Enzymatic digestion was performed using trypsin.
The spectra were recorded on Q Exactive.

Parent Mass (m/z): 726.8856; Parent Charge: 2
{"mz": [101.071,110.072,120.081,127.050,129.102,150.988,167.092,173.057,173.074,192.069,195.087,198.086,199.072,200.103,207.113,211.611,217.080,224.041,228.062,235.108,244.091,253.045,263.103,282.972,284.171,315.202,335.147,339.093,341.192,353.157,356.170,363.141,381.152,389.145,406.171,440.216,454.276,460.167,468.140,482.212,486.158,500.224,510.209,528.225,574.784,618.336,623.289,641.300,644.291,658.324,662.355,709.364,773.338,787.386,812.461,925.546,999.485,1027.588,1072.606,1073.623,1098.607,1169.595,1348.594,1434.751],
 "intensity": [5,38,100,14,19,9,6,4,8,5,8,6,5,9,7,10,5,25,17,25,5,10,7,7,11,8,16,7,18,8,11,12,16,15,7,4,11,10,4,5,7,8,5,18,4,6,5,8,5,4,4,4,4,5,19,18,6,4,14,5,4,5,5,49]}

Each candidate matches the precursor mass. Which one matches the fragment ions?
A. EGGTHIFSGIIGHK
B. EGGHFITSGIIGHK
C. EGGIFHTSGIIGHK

Best fit: B
The counts of b and y ions that match are 7 for A, 13 for B and 9 for C.

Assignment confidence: 99%
Explained peaks:
110.072 imm H
120.081 imm F
129.102 y1-H2O
167.092 internal-GH-CO
195.087 internal-GH
244.091 b3
284.171 y2
341.192 y3
353.157 a4
363.141 b4-H2O
381.152 b4
454.276 y4
500.224 a5
510.209 b5-H2O
528.225 b5
623.289 b6-H2O
641.300 b6
662.355 y13(2+)
812.461 y8
925.546 y9
999.485 b10
1072.606 y10
1169.595 b12